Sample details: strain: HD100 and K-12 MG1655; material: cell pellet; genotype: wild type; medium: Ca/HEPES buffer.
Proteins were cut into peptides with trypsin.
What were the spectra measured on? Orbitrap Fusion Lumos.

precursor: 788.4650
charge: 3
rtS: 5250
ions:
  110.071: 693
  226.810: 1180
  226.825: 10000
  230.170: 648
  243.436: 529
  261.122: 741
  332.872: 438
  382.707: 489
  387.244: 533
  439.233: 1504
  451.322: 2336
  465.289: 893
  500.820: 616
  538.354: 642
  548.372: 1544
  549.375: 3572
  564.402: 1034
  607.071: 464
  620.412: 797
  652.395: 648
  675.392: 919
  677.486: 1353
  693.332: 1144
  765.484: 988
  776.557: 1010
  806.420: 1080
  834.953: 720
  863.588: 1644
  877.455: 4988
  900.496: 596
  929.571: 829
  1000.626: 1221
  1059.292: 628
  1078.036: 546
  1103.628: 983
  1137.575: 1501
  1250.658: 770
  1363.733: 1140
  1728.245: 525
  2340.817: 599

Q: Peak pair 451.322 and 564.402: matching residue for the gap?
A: Measured gap 113.080 versus residue mass 113.084: a match to leucine or isoleucine (L/I).

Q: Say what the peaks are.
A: y1 451.322, y2 564.402, y3 677.486, y4 776.557, y5 863.588, y6++ 500.820, b4 693.332, b5 806.420, b6 877.455, b8 1137.575, b9 1250.658, b10 1363.733, b14++ 900.496, b13-H2O++ 834.953, internal PY 261.122, imm H 110.071

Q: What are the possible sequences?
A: [TMTpro]-GESDIAPYLLHSVLLK[TMTpro] [confident]

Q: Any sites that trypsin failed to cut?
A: Zero missed sites.

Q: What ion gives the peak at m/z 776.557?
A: The annotation at m/z 776.557 is y4, which stands for the last 4 residues (VLLK), charge 1+.

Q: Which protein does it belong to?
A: Peptidase C45 hydrolase domain-containing protein (Bd1988, Q6MLL9), residues 284 to 299.

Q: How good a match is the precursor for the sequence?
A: Theoretical m/z 788.4659; mass error -1.1 ppm.